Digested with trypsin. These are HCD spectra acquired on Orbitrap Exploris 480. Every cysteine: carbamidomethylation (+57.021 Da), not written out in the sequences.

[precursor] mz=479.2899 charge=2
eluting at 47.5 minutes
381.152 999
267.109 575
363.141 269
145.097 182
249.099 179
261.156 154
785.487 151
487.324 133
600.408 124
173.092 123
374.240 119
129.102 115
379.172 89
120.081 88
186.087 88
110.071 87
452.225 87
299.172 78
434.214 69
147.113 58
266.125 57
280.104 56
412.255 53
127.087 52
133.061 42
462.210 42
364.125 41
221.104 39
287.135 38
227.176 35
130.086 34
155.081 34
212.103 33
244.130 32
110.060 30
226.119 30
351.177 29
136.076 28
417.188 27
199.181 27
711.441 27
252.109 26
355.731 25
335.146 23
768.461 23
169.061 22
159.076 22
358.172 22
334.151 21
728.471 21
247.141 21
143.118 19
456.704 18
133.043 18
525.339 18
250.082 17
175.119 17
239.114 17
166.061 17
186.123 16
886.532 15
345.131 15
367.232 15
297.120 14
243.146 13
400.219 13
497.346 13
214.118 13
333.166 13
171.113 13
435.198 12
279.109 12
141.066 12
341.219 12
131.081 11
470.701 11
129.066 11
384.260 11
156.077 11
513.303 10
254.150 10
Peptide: ATGQILLNK (prob. 99%)
Formula: C42H76N12O13; Calculated monoisotopic mass: 956.5655 Da; Bonds covered: 8 of 8; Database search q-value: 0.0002; Measured neutral mass: 956.565 Da; Cleavage: one end was not made by the enzyme
Peaks accounted for:
a2	145.097
y2	261.156
y7	785.487
y4	487.324
y5	600.408
b2	173.092
y3	374.240
y1-H2O	129.102
int. GQI	299.172
y1	147.113
int. GQIL	412.255
int. TGQ	287.135
y1-NH3	130.086
b2-H2O	155.081
b3-H2O	212.103
y2-NH3	244.130
y6-NH3	711.441
y7-NH3	768.461
b4	358.172
y6	728.471
y8	886.532
y2-H2O	243.146
int. TGQI	400.219
int. LLN	341.219